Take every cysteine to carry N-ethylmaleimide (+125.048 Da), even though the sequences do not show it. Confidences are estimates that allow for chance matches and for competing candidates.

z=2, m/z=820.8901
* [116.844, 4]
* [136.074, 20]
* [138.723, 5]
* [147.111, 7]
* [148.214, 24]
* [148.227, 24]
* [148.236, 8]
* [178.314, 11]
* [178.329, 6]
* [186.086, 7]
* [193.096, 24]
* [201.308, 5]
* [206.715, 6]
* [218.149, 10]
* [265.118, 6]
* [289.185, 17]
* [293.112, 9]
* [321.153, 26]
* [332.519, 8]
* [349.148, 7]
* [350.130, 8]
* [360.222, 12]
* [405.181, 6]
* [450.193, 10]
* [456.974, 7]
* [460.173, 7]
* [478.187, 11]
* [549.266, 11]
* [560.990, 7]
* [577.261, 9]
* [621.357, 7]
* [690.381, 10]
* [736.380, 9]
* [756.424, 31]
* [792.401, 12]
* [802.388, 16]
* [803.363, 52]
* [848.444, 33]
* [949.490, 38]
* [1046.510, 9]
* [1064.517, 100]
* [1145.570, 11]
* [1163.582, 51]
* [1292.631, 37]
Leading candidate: GAGYEVDTGTTQTAAAK
Assignment confidence: almost certain, 99%
Calculated monoisotopic mass: 1639.7689 Da
Error: -2.0 ppm
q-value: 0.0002
Ion assignments:
136.07: immonium Y
147.11: y(1)
186.09: b(3)
218.15: y(2)
265.12: internal YE-CO
289.19: y(3)
293.11: internal YE
321.15: a(4)
349.15: b(4)
350.13: internal GYE
360.22: y(4)
450.19: a(5)
460.17: b(5)-H2O
478.19: b(5)
549.27: a(6)
577.26: b(6)
690.38: y(7)
848.44: y(9)
949.49: y(10)
1046.51: y(11)-H2O
1064.52: y(11)
1145.57: y(12)-H2O
1163.58: y(12)
1292.63: y(13)

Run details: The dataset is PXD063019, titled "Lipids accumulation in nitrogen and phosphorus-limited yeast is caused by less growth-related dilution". Species listed for the study: Yarrowia lipolytica and Rhodotorula toruloides. The proteins were cleaved with trypsin. The data were collected using HCD fragmentation.